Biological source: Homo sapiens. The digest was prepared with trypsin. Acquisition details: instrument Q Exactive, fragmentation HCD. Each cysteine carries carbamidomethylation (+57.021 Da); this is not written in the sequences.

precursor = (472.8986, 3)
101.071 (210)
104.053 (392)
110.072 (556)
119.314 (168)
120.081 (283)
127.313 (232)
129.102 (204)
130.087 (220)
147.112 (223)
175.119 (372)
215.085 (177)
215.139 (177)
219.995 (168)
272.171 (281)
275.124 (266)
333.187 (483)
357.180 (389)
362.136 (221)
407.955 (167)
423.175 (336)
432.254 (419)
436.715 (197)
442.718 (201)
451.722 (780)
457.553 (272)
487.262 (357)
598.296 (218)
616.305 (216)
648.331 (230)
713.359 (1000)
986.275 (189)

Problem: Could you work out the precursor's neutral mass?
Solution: 1415.674 Da, from (m/z − 1.00728) × 3.

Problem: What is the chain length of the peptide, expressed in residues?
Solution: It has 12 residues.

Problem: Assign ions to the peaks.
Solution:
| m/z | ion |
|---|---|
| 175.119 | y1 +R |
| 272.171 | y2 +P |
| 487.262 | y4 +NT |
| 616.305 | y5 +E |
| 713.359 | y6 +P |
| 357.180 | y6^2 |
| 362.136 | b3 +MTE |
| 598.296 | y5-H2O |
| 215.085 | b2-H2O |
| 101.071 | imm Q |
| 104.053 | imm M |

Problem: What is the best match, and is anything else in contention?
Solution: MTEIQTPENTPR - 0.99